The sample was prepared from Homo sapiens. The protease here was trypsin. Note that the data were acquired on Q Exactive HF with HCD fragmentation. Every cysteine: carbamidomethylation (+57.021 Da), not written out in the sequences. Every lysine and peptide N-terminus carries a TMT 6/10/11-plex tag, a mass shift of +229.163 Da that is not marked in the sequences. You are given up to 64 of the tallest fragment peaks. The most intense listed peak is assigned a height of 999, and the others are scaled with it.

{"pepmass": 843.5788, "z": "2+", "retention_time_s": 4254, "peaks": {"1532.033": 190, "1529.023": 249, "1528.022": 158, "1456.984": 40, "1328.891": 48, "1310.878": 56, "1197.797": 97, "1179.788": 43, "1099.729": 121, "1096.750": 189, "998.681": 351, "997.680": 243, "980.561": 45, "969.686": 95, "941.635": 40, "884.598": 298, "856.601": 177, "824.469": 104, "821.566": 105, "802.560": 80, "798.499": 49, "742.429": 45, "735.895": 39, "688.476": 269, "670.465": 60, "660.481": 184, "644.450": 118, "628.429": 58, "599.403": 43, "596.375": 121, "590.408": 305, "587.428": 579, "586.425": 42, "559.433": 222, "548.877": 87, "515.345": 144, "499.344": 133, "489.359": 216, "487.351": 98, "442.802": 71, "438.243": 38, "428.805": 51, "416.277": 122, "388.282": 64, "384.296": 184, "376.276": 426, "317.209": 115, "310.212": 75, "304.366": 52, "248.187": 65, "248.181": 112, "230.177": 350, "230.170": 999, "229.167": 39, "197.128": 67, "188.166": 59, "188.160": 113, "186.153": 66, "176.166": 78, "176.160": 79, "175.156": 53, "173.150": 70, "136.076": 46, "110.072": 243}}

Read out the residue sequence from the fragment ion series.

Converting the precursor at m/z 843.5788 (2+) to neutral mass gives 1685.143 Da.

From the C-terminus, the y series, with water plus one proton (19.018) as its origin:
y1 376.276: +357.258 = K(+229.16)
y2 489.359: +113.083 = L/I
y3 590.408: +101.049 = T
y5 802.560: +212.152 = tentatively L/I + V, order unknown
y7 998.681: +196.121 = tentatively P + V, order unknown
y8 1099.729: +101.048 = T
Subtract the last y ion from the whole peptide (MH+): 586.42 = K(+229.16) with the terminal +229.16

Starting from a proton (1.007), the b series reads from the N-terminus:
b1 587.428: +586.421 = K(+229.16) with the terminal +229.16
b2 688.476: +101.048 = T
b4 884.598: +196.122 = tentatively P + V, order unknown
b5 997.680: +113.082 = L/I
b6 1096.750: +99.070 = V
b7 1197.797: +101.047 = T
b8 1310.878: +113.081 = L/I
What is left from the last b ion to MH+ less water: 357.26 = K(+229.16)

From these steps alone: KT{196.122}LVTLK. Each L may be isoleucine.

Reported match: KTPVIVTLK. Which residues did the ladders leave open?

PV accounts for the 196.122 gap (calc. 196.121).
The peptide's calculated mass is 1685.142 Da.

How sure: very high, 99%
Ion assignments: 197.128 int PV | 230.170 tag ion | 310.212 int PVI | 376.276 y1 | 442.802 b4 2+ | 489.359 y2 | 499.344 b5 2+ | 548.877 b6 2+ | 559.433 a1 | 587.428 b1 | 590.408 y3 | 599.403 b7 2+ | 660.481 a2 | 670.465 b2-H2O | 688.476 b2 | 802.560 y5 | 856.601 a4 | 884.598 b4 | 969.686 a5 | 997.680 b5 | 998.681 y7 | 1096.750 b6 | 1099.729 y8 | 1179.788 b7-H2O | 1197.797 b7 | 1310.878 b8